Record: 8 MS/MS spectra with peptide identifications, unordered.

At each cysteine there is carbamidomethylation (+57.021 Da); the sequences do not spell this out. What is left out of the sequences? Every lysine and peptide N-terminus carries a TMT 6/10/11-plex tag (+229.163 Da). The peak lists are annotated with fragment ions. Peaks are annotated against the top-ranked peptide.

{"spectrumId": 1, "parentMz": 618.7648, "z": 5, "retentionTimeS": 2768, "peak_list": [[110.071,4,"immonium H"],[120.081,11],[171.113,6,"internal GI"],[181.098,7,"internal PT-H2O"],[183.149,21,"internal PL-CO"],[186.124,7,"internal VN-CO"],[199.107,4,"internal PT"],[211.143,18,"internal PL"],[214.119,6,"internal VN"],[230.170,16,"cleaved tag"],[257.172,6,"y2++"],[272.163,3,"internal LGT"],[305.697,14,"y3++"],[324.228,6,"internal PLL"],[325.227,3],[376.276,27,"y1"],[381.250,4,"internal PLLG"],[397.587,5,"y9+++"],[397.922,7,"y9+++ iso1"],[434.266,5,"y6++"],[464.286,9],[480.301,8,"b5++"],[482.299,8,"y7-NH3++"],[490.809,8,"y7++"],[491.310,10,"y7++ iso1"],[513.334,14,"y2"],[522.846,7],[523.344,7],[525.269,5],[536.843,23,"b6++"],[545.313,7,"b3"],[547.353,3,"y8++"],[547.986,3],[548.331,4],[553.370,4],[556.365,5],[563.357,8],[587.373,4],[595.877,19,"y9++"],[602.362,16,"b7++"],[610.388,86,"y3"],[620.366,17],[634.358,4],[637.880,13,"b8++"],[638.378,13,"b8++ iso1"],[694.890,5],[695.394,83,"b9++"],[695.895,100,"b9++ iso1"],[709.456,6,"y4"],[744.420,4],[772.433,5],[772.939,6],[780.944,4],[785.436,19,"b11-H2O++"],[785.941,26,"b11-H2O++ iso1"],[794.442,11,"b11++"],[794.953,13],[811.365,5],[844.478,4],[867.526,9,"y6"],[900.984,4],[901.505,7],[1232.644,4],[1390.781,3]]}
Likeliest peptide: SLDKGIMADPTVNVPLLGTVPHK 99%
Explained intensity: 81%
Protein's organism: Homo sapiens

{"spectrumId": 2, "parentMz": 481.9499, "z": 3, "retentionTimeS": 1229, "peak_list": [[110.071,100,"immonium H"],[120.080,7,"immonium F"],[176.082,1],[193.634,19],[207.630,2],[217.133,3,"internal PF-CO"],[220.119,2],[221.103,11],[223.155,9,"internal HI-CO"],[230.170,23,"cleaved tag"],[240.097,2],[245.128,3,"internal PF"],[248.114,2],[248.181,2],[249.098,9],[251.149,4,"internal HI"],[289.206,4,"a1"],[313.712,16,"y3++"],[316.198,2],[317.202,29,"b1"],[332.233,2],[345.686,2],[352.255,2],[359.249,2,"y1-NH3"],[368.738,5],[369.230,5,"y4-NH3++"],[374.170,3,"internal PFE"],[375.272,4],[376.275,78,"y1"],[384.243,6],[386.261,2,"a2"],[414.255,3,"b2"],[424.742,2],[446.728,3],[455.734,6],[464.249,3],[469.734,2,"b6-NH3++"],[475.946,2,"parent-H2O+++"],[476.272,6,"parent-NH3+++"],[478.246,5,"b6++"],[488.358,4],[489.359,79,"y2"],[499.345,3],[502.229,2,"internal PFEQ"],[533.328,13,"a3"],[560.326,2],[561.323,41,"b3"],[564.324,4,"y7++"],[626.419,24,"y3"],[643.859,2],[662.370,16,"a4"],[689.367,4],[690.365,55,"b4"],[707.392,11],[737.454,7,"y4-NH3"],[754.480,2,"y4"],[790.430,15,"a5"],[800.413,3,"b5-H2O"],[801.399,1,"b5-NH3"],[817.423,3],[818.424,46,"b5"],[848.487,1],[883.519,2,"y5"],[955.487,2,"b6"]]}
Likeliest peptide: SPFEQHIK 99%
Explained intensity: 84%
Protein's organism: Homo sapiens

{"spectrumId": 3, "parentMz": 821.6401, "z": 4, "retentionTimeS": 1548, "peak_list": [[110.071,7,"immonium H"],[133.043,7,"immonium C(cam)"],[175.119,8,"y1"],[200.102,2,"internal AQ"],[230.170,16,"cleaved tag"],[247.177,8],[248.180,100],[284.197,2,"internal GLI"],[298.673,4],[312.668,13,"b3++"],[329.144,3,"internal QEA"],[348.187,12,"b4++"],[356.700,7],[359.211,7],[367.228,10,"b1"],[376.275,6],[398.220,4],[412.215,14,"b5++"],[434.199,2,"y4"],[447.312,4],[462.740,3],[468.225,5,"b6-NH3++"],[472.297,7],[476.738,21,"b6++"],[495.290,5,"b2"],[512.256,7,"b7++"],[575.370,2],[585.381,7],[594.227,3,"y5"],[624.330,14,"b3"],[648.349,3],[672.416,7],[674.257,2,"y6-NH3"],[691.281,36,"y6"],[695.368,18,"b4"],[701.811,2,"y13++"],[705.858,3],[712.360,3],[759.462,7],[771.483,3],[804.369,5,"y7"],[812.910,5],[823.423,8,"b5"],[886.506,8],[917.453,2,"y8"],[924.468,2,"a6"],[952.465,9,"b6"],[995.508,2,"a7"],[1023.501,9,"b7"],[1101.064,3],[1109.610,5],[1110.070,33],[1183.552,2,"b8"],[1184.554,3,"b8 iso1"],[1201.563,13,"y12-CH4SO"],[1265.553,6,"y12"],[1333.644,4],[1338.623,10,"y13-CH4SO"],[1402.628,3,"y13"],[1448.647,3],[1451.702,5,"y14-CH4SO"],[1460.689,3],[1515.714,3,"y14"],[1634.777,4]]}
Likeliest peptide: HQEAQEACSSQGLILHGSGM(ox)LLPCGSDR 99%
Explained intensity: 53%
Protein's organism: Homo sapiens

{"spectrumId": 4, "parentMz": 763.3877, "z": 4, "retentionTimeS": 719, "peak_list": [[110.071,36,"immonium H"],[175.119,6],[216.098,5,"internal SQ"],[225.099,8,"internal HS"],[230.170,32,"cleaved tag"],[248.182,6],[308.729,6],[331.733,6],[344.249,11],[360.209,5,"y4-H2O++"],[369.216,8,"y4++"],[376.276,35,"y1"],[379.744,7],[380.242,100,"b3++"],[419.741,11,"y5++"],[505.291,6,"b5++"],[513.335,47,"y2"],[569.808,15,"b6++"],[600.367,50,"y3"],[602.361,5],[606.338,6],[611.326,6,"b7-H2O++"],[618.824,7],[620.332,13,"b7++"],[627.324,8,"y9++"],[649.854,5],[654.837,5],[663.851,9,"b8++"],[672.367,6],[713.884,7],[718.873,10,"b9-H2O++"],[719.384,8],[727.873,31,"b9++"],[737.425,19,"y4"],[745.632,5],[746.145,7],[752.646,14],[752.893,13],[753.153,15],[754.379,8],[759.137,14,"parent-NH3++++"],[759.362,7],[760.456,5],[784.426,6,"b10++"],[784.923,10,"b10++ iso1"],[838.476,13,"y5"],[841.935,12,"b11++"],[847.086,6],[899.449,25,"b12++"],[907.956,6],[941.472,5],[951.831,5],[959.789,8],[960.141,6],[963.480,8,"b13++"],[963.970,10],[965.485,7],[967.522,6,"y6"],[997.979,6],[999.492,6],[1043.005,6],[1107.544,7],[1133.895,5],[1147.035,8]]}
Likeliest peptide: GKDSYETSQLDDQSAETHSHK 99%
Explained intensity: 68%
Protein's organism: Homo sapiens

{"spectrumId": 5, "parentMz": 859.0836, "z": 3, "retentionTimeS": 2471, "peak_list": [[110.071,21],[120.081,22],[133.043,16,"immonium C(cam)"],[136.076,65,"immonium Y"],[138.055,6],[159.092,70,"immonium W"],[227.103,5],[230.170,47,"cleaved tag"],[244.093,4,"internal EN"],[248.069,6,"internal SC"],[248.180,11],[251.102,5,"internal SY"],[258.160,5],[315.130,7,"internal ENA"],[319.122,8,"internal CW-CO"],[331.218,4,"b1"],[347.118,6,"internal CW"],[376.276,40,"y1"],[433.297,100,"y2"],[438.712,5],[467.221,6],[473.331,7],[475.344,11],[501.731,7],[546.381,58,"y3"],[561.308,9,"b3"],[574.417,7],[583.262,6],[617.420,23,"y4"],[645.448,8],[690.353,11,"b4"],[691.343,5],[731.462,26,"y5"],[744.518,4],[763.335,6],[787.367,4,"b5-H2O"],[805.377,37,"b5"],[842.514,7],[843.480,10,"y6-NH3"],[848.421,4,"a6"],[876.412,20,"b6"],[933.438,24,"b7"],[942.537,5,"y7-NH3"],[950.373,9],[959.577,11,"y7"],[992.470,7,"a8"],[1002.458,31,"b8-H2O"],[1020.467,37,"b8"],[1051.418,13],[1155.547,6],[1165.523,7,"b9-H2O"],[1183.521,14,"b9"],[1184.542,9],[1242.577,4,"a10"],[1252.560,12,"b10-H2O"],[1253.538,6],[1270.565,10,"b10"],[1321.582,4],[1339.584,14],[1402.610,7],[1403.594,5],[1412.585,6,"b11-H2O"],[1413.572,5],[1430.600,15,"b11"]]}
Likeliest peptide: TTEEDAGSYSCWVENAIGK 99%
Explained intensity: 77%
Protein's organism: Homo sapiens

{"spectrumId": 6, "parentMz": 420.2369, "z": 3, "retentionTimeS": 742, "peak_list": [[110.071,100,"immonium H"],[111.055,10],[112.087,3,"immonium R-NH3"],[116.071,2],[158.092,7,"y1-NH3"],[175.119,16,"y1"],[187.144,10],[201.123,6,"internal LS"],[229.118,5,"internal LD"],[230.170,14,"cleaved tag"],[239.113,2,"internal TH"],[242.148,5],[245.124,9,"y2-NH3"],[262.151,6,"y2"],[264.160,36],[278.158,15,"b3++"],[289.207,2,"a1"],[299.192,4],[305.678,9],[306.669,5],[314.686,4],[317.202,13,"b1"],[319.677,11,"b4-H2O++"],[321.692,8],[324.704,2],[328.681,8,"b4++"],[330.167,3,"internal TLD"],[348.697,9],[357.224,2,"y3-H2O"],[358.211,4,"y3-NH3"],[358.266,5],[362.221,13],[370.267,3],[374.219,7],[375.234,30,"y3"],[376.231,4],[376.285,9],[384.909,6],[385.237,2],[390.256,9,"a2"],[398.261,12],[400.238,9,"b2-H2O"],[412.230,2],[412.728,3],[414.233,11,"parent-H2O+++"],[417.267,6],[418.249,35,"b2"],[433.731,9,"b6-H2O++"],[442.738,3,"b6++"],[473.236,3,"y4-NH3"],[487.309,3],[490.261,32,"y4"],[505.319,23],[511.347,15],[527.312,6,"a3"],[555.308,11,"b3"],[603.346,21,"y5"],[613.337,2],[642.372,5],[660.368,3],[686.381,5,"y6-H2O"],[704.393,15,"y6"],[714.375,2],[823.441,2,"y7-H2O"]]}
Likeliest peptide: STHTLDLSR 99%
Explained intensity: 65%
Protein's organism: Homo sapiens

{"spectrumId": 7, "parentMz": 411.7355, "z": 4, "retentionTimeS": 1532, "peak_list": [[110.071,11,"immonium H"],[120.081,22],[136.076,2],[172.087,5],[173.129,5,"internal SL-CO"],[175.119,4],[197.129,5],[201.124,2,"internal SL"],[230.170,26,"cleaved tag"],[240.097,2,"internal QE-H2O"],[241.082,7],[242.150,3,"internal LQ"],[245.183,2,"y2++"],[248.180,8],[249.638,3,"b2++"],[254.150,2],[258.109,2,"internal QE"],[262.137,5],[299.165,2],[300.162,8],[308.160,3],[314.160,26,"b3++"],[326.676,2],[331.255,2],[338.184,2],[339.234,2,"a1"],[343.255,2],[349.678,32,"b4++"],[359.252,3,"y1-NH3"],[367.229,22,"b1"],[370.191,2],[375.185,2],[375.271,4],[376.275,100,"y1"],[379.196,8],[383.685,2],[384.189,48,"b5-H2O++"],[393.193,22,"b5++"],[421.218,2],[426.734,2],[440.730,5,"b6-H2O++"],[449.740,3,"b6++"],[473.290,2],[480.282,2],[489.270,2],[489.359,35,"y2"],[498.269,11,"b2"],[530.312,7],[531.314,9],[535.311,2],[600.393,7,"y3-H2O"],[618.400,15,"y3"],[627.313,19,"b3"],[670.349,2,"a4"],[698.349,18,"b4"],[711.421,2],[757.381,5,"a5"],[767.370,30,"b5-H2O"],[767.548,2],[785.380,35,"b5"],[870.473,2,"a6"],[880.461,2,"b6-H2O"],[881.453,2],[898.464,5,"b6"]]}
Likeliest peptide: HMEASLQELK 99%
Explained intensity: 80%
Protein's organism: Homo sapiens

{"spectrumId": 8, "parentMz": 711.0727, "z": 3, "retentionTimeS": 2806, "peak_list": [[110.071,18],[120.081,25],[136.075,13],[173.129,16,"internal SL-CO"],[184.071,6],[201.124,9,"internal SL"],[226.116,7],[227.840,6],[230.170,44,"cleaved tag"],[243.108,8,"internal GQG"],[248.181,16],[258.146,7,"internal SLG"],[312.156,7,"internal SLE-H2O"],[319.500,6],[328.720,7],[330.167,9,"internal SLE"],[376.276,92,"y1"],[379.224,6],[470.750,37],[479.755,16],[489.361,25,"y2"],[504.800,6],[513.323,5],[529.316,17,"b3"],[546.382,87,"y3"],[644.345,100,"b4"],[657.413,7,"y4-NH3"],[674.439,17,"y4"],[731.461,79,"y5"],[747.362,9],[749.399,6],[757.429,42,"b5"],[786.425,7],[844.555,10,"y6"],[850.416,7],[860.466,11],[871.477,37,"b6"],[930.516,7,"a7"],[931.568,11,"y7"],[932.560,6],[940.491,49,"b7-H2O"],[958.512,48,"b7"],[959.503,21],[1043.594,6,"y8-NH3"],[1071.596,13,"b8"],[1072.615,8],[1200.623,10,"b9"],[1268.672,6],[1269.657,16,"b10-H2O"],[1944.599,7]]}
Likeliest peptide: EGLDINSLESLGQGIK 99%
Explained intensity: 75%
Protein's organism: Homo sapiens

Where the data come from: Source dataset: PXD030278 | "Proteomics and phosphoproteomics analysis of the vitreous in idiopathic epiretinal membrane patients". Organism(s): Homo sapiens. The digest was prepared with trypsin. Which instrument and fragmentation? Orbitrap Exploris 480 and HCD.